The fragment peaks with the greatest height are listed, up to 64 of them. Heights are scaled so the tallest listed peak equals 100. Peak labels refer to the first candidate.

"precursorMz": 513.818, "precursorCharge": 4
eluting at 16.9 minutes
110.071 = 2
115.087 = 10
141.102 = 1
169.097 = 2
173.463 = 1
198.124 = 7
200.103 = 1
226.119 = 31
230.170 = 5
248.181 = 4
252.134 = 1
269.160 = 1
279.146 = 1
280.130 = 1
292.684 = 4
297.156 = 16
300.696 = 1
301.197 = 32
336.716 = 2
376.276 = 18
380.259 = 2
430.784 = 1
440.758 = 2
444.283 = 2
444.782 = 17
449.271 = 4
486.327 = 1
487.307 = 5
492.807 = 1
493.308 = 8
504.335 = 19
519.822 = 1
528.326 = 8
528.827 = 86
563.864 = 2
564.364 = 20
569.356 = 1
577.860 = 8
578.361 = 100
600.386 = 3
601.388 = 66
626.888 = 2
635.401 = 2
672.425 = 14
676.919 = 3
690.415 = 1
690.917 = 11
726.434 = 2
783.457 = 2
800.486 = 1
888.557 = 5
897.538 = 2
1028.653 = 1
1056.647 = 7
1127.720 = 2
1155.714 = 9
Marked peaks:
internal PA-CO: 141.10
internal PA: 169.10
internal PQ-CO: 198.12
internal QA: 200.10
internal PQ: 226.12
tag ion: 230.17
y(3)-NH3++: 292.68
internal PQA: 297.16
y(3)++: 301.20
y(4)++: 336.72
y(1): 376.28
b(3)++: 380.26
y(6)-NH3++: 440.76
b(4)++: 444.78
y(6)++: 449.27
y(2)-H2O: 486.33
y(2)-NH3: 487.31
b(5)++: 493.31
y(2): 504.34
b(6)-H2O++: 519.82
b(6)++: 528.83
b(7)-H2O++: 569.36
b(7)++: 578.36
y(3): 601.39
b(8)++: 626.89
y(4): 672.43
b(9)++: 690.92
b(10)++: 726.43
y(5)-NH3: 783.46
y(5): 800.49
b(4): 888.56
y(6): 897.54
a(6): 1028.65
b(6): 1056.65
a(7): 1127.72
b(7): 1155.71
Candidates, best first: {"[+229.1629]-TK[+229.1629]AEPAVPQAPQK[+229.1629]": 0.99}
PTMs: a TMT 6/10/11-plex tag on the N-terminus, a TMT 6/10/11-plex tag on K2 and a TMT 6/10/11-plex tag on K13; Elemental formula: C84[13C]12H161N20[15N]3O25; Intensity explained: 87%; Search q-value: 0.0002; Protein: Myosin light chain 6B (MYL6B, P14649); Protein's organism: Homo sapiens; Order not shown by the fragments: T1-A3

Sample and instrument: The sample was prepared from Homo sapiens. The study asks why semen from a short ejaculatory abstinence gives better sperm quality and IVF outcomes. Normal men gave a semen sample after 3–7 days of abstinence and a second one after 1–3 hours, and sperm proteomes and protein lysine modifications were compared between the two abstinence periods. The sample: material: sperm from semen; clinical group: normal. Protein cleavage by trypsin. Spectra were recorded on Orbitrap Fusion using HCD fragmentation.